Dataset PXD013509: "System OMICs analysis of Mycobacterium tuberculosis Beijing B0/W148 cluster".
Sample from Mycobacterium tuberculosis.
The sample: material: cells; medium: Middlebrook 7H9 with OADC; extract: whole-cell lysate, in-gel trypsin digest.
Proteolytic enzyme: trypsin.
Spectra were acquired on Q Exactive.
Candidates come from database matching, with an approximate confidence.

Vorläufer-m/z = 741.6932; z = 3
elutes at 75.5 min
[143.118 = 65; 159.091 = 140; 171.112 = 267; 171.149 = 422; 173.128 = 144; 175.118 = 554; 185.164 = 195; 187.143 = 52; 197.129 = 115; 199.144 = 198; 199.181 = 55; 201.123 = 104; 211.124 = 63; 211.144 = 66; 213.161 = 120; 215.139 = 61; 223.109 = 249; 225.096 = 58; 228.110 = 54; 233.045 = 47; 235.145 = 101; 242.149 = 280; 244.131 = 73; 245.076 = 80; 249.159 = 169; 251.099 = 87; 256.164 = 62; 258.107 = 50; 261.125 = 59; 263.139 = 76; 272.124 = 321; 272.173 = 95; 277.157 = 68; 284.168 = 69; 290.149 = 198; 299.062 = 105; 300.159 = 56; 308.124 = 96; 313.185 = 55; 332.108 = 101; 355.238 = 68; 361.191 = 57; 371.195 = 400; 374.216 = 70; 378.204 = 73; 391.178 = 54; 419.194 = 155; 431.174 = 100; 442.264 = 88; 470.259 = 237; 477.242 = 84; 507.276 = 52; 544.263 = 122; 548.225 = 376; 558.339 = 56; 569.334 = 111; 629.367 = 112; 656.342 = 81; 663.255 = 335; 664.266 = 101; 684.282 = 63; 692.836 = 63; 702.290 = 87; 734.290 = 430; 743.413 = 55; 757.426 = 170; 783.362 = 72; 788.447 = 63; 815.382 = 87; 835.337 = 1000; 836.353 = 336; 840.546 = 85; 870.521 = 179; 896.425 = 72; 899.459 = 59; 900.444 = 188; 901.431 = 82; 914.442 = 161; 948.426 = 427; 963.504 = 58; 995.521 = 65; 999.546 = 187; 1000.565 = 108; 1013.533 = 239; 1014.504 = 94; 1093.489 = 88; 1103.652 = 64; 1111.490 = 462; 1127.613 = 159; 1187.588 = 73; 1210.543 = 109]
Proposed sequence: VVDGVVSDEIVYLTADEEDR - 50% or VVDGVVSDELVYLTADEEDR - 50%
Precursor neutral mass: 2222.058 Da
Peak annotations (top candidate): 171.149 [a2+]; 175.118 [y1+]; 185.164 [IV-CO internal]; 187.143 [LT-CO internal]; 197.129 [LT-H2O internal]; 199.144 [b2+]; 213.161 [IV internal]; 215.139 [LT internal]; 235.145 [VY-CO internal]; 245.076 [DE internal]; 256.164 [GVV internal]; 263.139 [VY internal]; 272.124 [VDG internal]; 290.149 [y2+]; 332.108 [SDE internal]; 371.195 [b4+]; 378.204 [YLT internal]; 419.194 [y3+]; 431.174 [VSDE internal]; 442.264 [a5+]; 470.259 [b5+]; 548.225 [y4+]; 569.334 [b6+]; 663.255 [y5+]; 734.290 [y6+]; 835.337 [y7+]; 900.444 [b9+]; 948.426 [y8+]; 995.521 [b10-H2O+]; 1013.533 [b10+]; 1093.489 [y9-H2O+]; 1111.490 [y9+]; 1210.543 [y10+]
Likely co-fragmented peptide: VAALQEIQAAIGAAR, 2+, precursor 741.42. Ions: 171.112 [b2+]; 242.149 [b3+]; 374.216 [y4+]; 558.339 [y6+]; 757.426 [y8+]; 870.521 [y9+]; 1127.613 [y11+]